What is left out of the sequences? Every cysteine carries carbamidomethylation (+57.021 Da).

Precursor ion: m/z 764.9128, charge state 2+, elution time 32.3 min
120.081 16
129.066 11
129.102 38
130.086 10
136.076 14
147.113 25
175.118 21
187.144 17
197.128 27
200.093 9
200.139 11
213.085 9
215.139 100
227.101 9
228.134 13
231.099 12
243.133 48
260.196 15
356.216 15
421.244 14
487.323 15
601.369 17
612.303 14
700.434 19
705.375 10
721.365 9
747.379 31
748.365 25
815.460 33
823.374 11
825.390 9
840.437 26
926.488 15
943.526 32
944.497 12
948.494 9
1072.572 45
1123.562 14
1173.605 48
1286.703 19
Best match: EILTEQDVNGAVLK [very strong]
Modified residues: none
Matched intensity: 63%
Bonds covered: 10 of 13
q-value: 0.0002
Species: Homo sapiens
Peak labels:
215.139 a2
1173.605 y11
243.133 b2
1072.572 y10
129.102 y1-18
815.460 y8
943.526 y9
147.113 y1
700.434 y7
1286.703 y12
601.369 y6
260.196 y2
926.488 y9-17
356.216 b3
487.323 y5
228.134 internal-GAV
231.099 internal-TE
129.066 internal-GA
130.086 y1-17
213.085 internal-TE-18

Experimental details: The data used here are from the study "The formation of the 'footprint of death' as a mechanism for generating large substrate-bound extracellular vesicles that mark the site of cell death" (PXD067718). Organism(s): Homo sapiens. Experimental condition: strain: A431; treatment: BH3-mimetic cocktail (ABT-737 plus S63845); dose: 2.5 µM ABT-737, 0.5 µM S63845. Protein cleavage by trypsin. MS instrument: Orbitrap Eclipse | fragmentation: HCD.